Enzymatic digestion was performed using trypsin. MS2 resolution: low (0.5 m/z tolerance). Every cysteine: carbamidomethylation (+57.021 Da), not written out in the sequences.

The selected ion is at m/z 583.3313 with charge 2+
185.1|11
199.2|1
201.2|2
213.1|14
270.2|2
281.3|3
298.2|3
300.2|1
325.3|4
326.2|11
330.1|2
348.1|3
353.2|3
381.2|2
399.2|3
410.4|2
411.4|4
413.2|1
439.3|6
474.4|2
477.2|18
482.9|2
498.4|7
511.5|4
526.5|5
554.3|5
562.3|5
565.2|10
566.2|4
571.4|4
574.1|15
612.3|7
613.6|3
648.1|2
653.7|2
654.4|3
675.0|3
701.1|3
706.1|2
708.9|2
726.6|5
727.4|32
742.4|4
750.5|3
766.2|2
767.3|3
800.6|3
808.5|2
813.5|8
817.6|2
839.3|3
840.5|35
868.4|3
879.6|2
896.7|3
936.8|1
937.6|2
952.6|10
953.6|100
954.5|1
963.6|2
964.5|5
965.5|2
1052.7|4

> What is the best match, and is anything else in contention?
IVLLDNVEDK(+8)
Conf.: 99%

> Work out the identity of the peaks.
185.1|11 a2
199.2|1 unknown
201.2|2 unknown
213.1|14 b2
270.2|2 y2
281.3|3 unknown
298.2|3 unknown
300.2|1 unknown
325.3|4 unknown
326.2|11 b3
330.1|2 unknown
348.1|3 unknown
353.2|3 unknown
381.2|2 unknown
399.2|3 y3
410.4|2 unknown
411.4|4 a4
413.2|1 unknown
439.3|6 b4
474.4|2 unknown
477.2|18 y8++
482.9|2 unknown
498.4|7 y4
511.5|4 unknown
526.5|5 unknown
554.3|5 b5
562.3|5 unknown
565.2|10 unknown
566.2|4 unknown
571.4|4 unknown
574.1|15 precursor-H2O++
612.3|7 y5
613.6|3 unknown
648.1|2 unknown
653.7|2 unknown
654.4|3 unknown
675.0|3 unknown
701.1|3 unknown
706.1|2 unknown
708.9|2 unknown
726.6|5 unknown
727.4|32 y6
742.4|4 unknown
750.5|3 b7-NH3
766.2|2 unknown
767.3|3 unknown
800.6|3 unknown
808.5|2 unknown
813.5|8 unknown
817.6|2 unknown
839.3|3 unknown
840.5|35 y7
868.4|3 unknown
879.6|2 b8-NH3
896.7|3 unknown
936.8|1 unknown
937.6|2 unknown
952.6|10 unknown
953.6|100 y8
954.5|1 y8 isotope
963.6|2 unknown
964.5|5 unknown
965.5|2 unknown
1052.7|4 y9

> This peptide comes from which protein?
Staphylococcal tandem lipoprotein (lpl9nm, A0A0H3K710), residues 146 to 155.